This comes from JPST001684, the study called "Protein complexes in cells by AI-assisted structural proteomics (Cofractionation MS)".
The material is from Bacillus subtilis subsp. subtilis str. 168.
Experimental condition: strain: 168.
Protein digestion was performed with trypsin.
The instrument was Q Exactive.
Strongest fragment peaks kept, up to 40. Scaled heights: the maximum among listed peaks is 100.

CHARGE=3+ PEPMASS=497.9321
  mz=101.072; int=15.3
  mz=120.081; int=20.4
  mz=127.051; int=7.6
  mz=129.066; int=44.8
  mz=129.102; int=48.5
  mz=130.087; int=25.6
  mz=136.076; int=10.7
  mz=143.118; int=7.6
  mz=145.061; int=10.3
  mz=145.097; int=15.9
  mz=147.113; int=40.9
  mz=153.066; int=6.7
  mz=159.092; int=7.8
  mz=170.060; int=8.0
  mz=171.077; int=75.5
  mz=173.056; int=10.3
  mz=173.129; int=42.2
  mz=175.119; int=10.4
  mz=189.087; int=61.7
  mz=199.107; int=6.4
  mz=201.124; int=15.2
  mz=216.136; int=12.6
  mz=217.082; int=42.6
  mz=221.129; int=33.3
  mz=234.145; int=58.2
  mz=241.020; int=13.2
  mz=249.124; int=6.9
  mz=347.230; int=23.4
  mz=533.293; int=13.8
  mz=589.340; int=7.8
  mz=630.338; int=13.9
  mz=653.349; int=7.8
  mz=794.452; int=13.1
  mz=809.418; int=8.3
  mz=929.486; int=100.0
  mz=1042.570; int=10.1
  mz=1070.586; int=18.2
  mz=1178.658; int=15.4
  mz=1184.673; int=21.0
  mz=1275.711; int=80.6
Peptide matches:
#1 TDPTRFQIADISK 0.99
Modifications: none | Matched intensity: 48% | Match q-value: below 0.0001 | Species: Bacillus subtilis | Measured neutral mass: 1490.774 Da
Fragment matches:
y11+: 1275.71
a2+: 189.09
y2+: 234.15
y1-H2O+: 129.10
b2+: 217.08
y1+: 147.11
y1-NH3+: 130.09
y3+: 347.23
imm. F: 120.08
y10+: 1178.66
imm. Q: 101.07
int. PTRFQ: 630.34
y5+: 533.29
y2-H2O+: 216.14